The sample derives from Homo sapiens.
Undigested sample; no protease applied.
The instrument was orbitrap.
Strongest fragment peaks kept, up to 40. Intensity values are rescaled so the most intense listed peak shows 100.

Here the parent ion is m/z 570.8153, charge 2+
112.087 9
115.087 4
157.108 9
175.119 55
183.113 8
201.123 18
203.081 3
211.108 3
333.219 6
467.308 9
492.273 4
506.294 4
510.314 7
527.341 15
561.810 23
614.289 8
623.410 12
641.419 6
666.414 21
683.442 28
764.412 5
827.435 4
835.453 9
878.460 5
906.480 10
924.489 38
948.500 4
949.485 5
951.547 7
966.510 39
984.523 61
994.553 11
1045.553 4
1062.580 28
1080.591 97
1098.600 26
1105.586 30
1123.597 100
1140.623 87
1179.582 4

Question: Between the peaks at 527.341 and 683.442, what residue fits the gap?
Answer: Gap: 156.101 | Match: arginine (R) | Residue mass: 156.101

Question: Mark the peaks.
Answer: 1140.623: parent, 175.119: y1, 966.510: b8, 683.442: y5, 561.810: parent-H2O^2+, 666.414: y5-NH3, 201.123: a2, 527.341: y4, 994.553: y8-NH3, 157.108: y1-H2O, 112.087: immonium R-NH3, 614.289: b5, 510.314: y4-NH3, 949.485: b8-NH3, 948.500: b8-H2O, 506.294: y8^2+, 211.108: b2-H2O

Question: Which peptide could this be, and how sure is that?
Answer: EVNDRPVRR
Confidence: 98%
Other possibilities: -

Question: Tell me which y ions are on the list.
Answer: y1, y4, y5 and y8.

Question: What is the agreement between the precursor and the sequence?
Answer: That is an error of +0.1 ppm, since the calculated m/z is 570.8153.

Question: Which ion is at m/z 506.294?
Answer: m/z 506.294 is assigned as y8^2+, that is, the last 8 residues (VNDRPVRR), charge 2+.

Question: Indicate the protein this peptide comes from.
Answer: Protein PRRC2C (PRRC2C, Q9Y520), residues 1004 to 1012.